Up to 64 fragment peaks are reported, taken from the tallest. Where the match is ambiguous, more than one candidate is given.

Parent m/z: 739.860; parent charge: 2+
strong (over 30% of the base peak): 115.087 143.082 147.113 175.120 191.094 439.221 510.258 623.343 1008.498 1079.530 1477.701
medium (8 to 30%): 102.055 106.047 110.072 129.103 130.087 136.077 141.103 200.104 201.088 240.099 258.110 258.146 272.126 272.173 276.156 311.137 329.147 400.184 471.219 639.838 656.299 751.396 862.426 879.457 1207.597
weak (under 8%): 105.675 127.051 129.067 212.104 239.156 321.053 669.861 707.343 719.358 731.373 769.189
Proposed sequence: AAEQAEQQLAYEK [secure]
Molecular formula: C63H99N17O24; Theoretical neutral mass: 1477.7049 Da; Explained intensity: 65%; Bonds covered: 11 of 12; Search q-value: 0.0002; Protein match: Transcriptional regulatory protein EmbR (embR2, A0ABY3YYI7); Residues: 780-792; Measured neutral mass: 1477.705 Da
Explained peaks: y_1 at 147.113; y_2 at 276.156; y_3 at 439.221; y_4 at 510.258; y_5 at 623.343; y_6 at 751.396; y_7 at 879.457; y_8 at 1008.498; y_9 at 1079.530; y_10 at 1207.597; b_2 at 143.082; b_3 at 272.126; b_4 at 400.184; b_5 at 471.219; y_1-H2O at 129.103; y_1-NH3 at 130.087; y_2-H2O at 258.146; y_7-NH3 at 862.426; a_2 at 115.087; internal QA at 200.104; internal AE at 201.088; internal EQ-H2O at 240.099; internal EQ at 258.110; internal AEQ-H2O at 311.137; internal AEQ at 329.147; immonium E at 102.055; immonium Y at 136.077

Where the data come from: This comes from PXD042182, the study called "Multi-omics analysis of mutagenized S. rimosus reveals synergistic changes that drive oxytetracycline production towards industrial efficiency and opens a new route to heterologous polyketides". Species sampled: Streptomyces rimosus subsp. rimosus. The sample: material: cells. The peptides result from digestion with trypsin. Instrument: Q Exactive HF. Fragments with a clear isotope pattern were recalculated as singly charged ions.